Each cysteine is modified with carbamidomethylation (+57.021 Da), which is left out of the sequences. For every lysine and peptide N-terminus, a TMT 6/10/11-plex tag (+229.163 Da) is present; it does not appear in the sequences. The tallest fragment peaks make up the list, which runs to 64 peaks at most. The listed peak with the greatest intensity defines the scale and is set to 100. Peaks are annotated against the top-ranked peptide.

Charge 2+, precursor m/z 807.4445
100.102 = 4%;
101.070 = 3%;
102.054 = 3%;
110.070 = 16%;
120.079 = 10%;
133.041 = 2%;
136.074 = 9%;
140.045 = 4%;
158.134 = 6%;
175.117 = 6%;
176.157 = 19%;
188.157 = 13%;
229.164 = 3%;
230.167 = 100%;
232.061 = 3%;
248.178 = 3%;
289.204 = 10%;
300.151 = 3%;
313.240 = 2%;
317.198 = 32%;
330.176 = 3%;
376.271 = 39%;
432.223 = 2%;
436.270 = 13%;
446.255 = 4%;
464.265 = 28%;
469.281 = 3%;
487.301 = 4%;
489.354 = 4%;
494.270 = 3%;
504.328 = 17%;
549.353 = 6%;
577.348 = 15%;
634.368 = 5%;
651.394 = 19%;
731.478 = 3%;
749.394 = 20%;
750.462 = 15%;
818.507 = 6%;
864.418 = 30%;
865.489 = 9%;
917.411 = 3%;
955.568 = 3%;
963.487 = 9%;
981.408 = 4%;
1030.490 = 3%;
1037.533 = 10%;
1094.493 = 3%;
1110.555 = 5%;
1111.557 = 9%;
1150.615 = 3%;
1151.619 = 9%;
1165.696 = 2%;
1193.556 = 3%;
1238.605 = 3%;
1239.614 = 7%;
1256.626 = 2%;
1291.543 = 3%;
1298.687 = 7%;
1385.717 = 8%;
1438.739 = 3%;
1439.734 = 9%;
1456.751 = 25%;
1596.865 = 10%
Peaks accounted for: 376.271: y1 | 504.328: y2 | 651.394: y3 | 750.462: y4 | 865.489: y5 | 1037.533: y7 | 1150.615: y8 | 317.198: b1 | 464.265: b2 | 577.348: b3 | 634.368: b4 | 749.394: b5 | 864.418: b6 | 963.487: b7 | 1110.555: b8 | 1238.605: b9 | 487.301: y2-17 | 446.255: b2-18 | 289.204: a1 | 436.270: a2 | 549.353: a3 | 101.070: imm(Q) | 120.079: imm(F) | 230.167: cleaved tag
Best candidate: SFLGDDVFQK
Posterior probability: 99%
Competing matches: none found
Mods: only the fixed ones; Chemical formula: C69[13C]8H118N14[15N]2O21; Calculated monoisotopic mass: 1612.8867 Da; Error: -7.6 ppm; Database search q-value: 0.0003; Taxon: Nematostella vectensis; Order not shown by the fragments: none

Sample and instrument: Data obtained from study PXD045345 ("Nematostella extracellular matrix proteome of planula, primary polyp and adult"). The origin of the sample is Nematostella vectensis. Sample conditions: material: decellularized mesoglea (extracellular matrix). Digestion: trypsin. MS instrument: Q Exactive.